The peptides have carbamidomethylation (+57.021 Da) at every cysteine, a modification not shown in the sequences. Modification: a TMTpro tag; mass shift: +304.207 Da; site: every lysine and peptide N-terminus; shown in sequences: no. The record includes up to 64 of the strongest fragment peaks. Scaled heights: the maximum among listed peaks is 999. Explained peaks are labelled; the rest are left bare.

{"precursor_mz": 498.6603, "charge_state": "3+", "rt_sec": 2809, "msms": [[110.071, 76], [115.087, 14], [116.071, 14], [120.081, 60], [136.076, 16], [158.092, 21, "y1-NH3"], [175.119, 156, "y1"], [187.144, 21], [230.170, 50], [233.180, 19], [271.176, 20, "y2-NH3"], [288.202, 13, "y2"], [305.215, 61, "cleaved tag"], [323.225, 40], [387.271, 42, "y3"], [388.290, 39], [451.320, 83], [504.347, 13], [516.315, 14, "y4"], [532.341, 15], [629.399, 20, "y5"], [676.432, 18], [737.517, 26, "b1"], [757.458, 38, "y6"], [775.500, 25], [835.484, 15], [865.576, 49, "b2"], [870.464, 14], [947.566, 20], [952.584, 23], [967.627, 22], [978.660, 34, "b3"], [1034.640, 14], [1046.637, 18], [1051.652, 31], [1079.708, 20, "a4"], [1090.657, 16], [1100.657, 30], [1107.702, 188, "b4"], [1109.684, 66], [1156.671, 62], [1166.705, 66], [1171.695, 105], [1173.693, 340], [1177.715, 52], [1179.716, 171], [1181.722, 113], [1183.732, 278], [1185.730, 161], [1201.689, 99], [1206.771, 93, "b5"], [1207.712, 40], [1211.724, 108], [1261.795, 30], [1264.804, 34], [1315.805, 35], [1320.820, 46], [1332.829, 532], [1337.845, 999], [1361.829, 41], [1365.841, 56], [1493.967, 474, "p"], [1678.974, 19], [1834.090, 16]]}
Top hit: KQLEVIR
Est. probability: 90%
Mods: only the fixed ones | Chemical formula: C55[13C]14H122N14[15N]4O17 | Calculated monoisotopic mass: 1492.9586 Da | Precursor mass error: +0.3 ppm | Intensity explained: 23% | Cleavages seen: 6 of 6 | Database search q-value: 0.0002 | Order taken from the database: none

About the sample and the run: In terms of species, the sample is from Rattus norvegicus. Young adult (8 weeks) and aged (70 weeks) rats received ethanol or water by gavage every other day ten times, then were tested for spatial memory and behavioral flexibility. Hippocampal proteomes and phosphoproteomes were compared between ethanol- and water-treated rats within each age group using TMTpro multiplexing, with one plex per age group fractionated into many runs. Conditions of this sample: material: hippocampus; time: young adult (8 weeks old at start); tmt mix: ethanol gavage and water gavage rats; fraction: 12. Digestion: trypsin. Recorded on Q Exactive HF.